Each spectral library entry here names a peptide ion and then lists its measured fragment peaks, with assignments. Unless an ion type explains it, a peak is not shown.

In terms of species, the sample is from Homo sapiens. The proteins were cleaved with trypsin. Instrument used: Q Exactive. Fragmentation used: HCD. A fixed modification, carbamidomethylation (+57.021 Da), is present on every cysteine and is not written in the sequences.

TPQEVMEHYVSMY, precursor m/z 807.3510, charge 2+
110.071;100 "imm H",136.075;64 "imm Y",171.112;21 "a2+",1214.543;16 "b10+",651.291;16 "b11++",
476.712;15 "b8++",182.080;12 "y1+",642.288;12 "b11-H2O++",199.107;11 "b2+",708.310;11 "b12-H2O++ iso1",
400.149;11 "y3+",456.207;10 "b4+",707.807;10 "b12-H2O++",355.159;10 "PQE internal",555.274;10 "b5+",
313.119;10 "y2+",952.419;9 "b8+",815.355;8 "b7+",181.096;8 "b2-H2O+",607.780;8 "b10++",
558.242;7 "b9++",716.809;7 "b12++",1301.579;6 "b11+",327.165;6 "b3+",398.149;6 "MEH internal",
309.154;6 "b3-H2O+",1115.477;6 "b9+",454.228;5 "PQEV internal"
Confidence in the match: probable, 95%

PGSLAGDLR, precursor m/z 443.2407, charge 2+
288.202;100 "y2+",788.422;54 "y8+",155.081;44 "b2+",531.286;32 "y5+",242.113;31 "b3+",
175.118;28 "y1+",731.401;24 "y7+",127.086;19 "a2+",598.280;16 "b7+",460.250;15 "y4+",
434.236;14 "p-H2O++",644.369;12 "y6+",224.102;11 "b3-H2O+",173.128;9 "SL-CO internal",271.175;9 "y2-NH3+",
158.092;8 "y1-NH3+",327.202;8 "a4+",201.122;7 "SL internal",240.134;6 "GSL-H2O internal",244.092;6 "AGD internal",
355.197;6 "b4+",337.186;5 "b4-H2O+",426.237;4 "b5+",770.411;4 "y8-H2O+",214.118;3 "a3+",
329.180;3 "GSLA internal",258.143;3 "GSL internal",112.086;3 "imm R-NH3",398.241;3 "a5+",580.269;2 "b7-H2O+",
408.227;2 "b5-H2O+",145.060;2 "GS internal",514.259;2 "y5-NH3+",386.203;2 "y3-NH3+",403.230;2 "y3+",
129.065;2 "AG internal",185.128;2 "LA internal",713.393;1 "y7-H2O+",183.113;1 "SL-H2O internal",157.131;1 "LA-CO internal",
229.118;1 "DL internal"
Confidence in the match: confident, 99%

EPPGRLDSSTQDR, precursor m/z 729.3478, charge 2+
664.830;100 "y12++",175.118;58 "y1+",720.346;49 "p-H2O++",693.312;20 "y6+",656.319;14 "y12-NH3++",
199.107;14 "a2+",112.087;12 "imm R-NH3",158.092;12 "y1-NH3+",921.425;8 "y8+",209.090;7 "b2-H2O+",
1214.573;7 "y11-NH3+",765.396;7 "b7+",808.338;6 "y7+",655.823;6 "y12-H2O++",616.302;5 "y11++",
1283.583;5 "b12+",747.375;5 "b7-H2O+",1117.531;4 "y10-NH3+",227.102;4 "b2+",273.118;4 "y2-NH3+",
306.147;3 "b3-H2O+",903.422;3 "y8-H2O+"
Confidence in the match: confident, 99%

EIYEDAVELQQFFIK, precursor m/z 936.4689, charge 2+
136.075;100 "imm Y",120.080;51 "imm F",1052.579;46 "y8+",215.138;28 "a2+",407.264;23 "y3+",
820.376;22 "b7+",923.529;22 "y7+",408.138;20 "YED internal",815.406;19 "y13++",1151.639;18 "y9+",
931.422;17 "b8-H2O+",721.299;16 "b6+",243.133;16 "b2+",147.113;16 "y1+",1466.736;15 "y12+",
129.102;14 "y1-H2O+",949.424;14 "b8+",260.197;12 "y2+",810.456;11 "y6+",682.403;10 "y5+",
1062.479;10 "b9+",703.293;9 "b6-H2O+",554.343;9 "y4+",225.122;9 "b2-H2O+",130.086;8 "y1-NH3+"
Confidence in the match: confident, 99%